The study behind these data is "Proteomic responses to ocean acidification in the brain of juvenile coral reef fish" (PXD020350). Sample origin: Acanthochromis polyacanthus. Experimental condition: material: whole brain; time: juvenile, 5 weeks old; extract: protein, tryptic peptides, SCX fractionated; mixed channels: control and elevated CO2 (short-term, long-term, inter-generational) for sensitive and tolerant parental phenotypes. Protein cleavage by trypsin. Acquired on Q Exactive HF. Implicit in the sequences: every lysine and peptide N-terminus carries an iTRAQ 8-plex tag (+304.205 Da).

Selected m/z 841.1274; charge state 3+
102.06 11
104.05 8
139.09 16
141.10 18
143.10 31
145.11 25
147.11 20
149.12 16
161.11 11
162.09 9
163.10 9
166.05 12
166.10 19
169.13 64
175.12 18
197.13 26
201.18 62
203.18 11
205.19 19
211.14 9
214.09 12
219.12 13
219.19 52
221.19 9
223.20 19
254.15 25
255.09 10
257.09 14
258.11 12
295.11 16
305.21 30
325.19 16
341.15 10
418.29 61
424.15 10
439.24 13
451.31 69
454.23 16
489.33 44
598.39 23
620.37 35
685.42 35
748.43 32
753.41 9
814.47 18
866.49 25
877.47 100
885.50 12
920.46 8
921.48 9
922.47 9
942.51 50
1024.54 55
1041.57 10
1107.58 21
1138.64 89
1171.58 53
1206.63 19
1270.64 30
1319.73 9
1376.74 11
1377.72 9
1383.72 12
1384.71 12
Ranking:
1) LAMQEFM(+15.99)VLPVGAESFK, probability 99%
PTMs: oxidation on M7; Formula: C101[13C]14H185N25[15N]2O31S2; Calculated mass: 2520.3582 Da; Error: +0.9 ppm; Intensity explained: 65%; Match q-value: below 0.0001; Measured neutral mass: 2520.360 Da; Order not fixed by the main ion series: none
Interpreted peaks: imm E = 102.06, imm M = 104.05, int(PV-CO) = 169.13, int(PV) = 197.13, int(LP) = 211.14, int(PVG) = 254.15, int(QE) = 258.11, int(FM(+15.99)) = 295.11, cleaved tag = 305.21, int(PVGA) = 325.19, b1+ = 418.29, int(EFM(+15.99)) = 424.15, y1+ = 451.31, int(PVGAE) = 454.23, b2+ = 489.33, y2+ = 598.39, b3+ = 620.37, y3+ = 685.42, b4+ = 748.43, y4+ = 814.47, b5+ = 877.47, y5+ = 885.50, y6+ = 942.51, b6+ = 1024.54, y7+ = 1041.57, b7-CH4SO+ = 1107.58, y8+ = 1138.64, b7+ = 1171.58, b8+ = 1270.64, b9-CH4SO+ = 1319.73, b9+ = 1383.72, b9+ 13C = 1384.71